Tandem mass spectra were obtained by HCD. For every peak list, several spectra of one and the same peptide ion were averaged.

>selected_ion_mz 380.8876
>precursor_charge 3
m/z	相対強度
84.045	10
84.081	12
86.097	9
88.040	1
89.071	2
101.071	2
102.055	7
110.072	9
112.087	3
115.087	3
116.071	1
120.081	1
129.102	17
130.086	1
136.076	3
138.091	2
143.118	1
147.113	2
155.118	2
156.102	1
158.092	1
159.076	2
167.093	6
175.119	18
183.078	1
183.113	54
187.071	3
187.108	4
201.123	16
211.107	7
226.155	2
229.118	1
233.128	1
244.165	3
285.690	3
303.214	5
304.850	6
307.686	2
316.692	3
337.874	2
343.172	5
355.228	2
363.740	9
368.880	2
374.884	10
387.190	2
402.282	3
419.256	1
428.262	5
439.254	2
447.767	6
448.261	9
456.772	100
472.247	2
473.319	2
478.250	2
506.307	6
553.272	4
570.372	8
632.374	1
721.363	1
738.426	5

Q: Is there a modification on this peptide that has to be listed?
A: No modification to report.

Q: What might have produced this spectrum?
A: EVGERPAVKR
Est. probability: 99%

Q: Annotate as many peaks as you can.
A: imm. E-H2O at 84.045, imm. K-NH3 at 84.081, a1 at 102.055, imm. R-NH3 at 112.087, y1-NH3 at 158.092, int(GE-CO) at 159.076, y1 at 175.119, int(GE) at 187.071, a2 at 201.123, b2-H2O at 211.107, b2 at 229.118, y5²⁺ at 285.690, y2 at 303.214, y8³⁺ at 304.850, y9³⁺ at 337.874, int(GER) at 343.172, y6-NH3²⁺ at 355.228, y6²⁺ at 363.740, parent-H2O³⁺ at 374.884, y3 at 402.282, y7-H2O²⁺ at 419.256, y7²⁺ at 428.262, y8-H2O²⁺ at 447.767, y8-NH3²⁺ at 448.261, y8²⁺ at 456.772, y4 at 473.319, y9²⁺ at 506.307, b5-H2O at 553.272, y5 at 570.372, b7-H2O at 721.363